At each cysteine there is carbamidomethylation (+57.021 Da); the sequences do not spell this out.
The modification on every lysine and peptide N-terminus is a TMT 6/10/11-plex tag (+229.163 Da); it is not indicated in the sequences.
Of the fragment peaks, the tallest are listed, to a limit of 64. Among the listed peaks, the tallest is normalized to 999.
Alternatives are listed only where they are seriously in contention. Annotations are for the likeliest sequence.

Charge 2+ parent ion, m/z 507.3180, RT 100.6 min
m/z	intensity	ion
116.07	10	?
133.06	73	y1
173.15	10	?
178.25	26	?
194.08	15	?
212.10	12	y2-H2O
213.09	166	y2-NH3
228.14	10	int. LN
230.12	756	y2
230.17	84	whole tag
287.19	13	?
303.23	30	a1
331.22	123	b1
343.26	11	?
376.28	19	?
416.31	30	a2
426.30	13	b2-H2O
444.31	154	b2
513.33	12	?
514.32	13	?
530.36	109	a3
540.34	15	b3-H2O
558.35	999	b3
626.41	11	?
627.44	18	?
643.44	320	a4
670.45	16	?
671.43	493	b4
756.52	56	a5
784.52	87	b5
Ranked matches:
#1 TLNLLPN - 0.99
Share of listed intensity explained: 95% | Bonds covered: 6 of 6 | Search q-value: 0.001 | Protein match: D-amino-acid transaminase (Dhaf_4429, B8FVN2) | Position in protein: 151-157 | Taxon: Desulfitobacterium hafniense | Order not fixed by the main ion series: none

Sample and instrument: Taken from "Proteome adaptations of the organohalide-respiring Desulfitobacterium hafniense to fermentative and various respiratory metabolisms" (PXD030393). Taxon: Desulfitobacterium hafniense DCB-2. Experimental condition: strain: DCB-2; material: cells; extract: OFF-Gel peptide fraction; fraction: 06. Digestion protease: trypsin. Measured on Orbitrap Fusion Lumos (HCD).